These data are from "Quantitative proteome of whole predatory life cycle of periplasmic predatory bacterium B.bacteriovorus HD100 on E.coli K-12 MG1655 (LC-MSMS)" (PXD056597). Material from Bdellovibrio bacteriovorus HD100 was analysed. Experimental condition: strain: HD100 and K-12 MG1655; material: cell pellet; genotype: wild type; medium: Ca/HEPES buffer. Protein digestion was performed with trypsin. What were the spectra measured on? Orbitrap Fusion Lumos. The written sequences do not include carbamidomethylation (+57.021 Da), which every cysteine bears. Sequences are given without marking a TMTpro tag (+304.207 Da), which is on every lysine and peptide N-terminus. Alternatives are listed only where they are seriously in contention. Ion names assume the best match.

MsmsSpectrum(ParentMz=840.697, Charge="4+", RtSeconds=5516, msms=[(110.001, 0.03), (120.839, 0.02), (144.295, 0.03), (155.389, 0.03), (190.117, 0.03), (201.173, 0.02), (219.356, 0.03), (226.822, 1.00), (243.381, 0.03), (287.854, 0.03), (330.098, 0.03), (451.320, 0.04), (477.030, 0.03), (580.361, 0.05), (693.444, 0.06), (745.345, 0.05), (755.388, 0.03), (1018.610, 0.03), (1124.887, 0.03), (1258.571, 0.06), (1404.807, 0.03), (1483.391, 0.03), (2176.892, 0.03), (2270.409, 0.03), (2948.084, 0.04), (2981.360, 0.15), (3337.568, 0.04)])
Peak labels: 451.320: y1 | 580.361: y2 | 693.444: y3 | 755.388: b4 | 1018.610: y6 | 1258.571: b10
Leading candidate: YDATGGM[+15.9949]GGQPFILNIISADPVELEK
Posterior probability: 0.90
PTMs: oxidation on M7
Calculated monoisotopic mass: 3358.7616 Da
Source protein: Efflux transporter (nolG, Q6MIU0)
Protein positions: 667-692
Species: Bdellovibrio bacteriovorus
Precursor neutral mass: 3358.759 Da
Order not shown by the fragments: Y1-T4, G5-Q10, P11-D20, P21-E23